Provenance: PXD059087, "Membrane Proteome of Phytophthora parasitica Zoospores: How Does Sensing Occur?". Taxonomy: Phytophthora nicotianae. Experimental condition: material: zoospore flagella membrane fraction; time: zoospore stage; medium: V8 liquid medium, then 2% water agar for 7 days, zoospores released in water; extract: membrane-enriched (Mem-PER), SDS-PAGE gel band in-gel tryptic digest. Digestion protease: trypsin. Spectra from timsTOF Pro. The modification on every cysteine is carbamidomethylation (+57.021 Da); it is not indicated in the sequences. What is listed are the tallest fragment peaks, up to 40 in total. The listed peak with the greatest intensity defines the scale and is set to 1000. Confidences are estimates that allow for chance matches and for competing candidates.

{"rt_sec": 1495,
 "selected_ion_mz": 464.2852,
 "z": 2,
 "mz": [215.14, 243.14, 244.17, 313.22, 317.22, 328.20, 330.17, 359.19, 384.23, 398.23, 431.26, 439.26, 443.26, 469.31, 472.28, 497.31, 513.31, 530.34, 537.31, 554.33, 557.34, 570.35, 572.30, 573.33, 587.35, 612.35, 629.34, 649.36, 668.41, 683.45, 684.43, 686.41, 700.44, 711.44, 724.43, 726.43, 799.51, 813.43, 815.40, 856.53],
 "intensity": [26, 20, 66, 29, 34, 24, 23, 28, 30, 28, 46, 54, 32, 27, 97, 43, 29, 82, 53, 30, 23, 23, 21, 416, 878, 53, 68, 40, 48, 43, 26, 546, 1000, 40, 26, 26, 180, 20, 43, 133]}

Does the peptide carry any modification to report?
None to report.

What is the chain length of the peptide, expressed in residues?
Peptide length = 10 residues.

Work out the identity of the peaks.
317.22 = y3; 431.26 = y4; 530.34 = y5; 587.35 = y6; 700.44 = y7; 799.51 = y8; 856.53 = y9; 497.31 = b6; 724.43 = b8; 513.31 = y5-NH3; 384.23 = LGVN internal

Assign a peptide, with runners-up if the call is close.
AGVLGVNLGK
Confidence in the match: 99%
Likely also present: ELLTLDPK, 2+, precursor 464.77. Ions: 243.14 = b2; 244.17 = y2; 359.19 = y3; 472.28 = y4; 570.35 = b5; 573.33 = y5; 686.41 = y6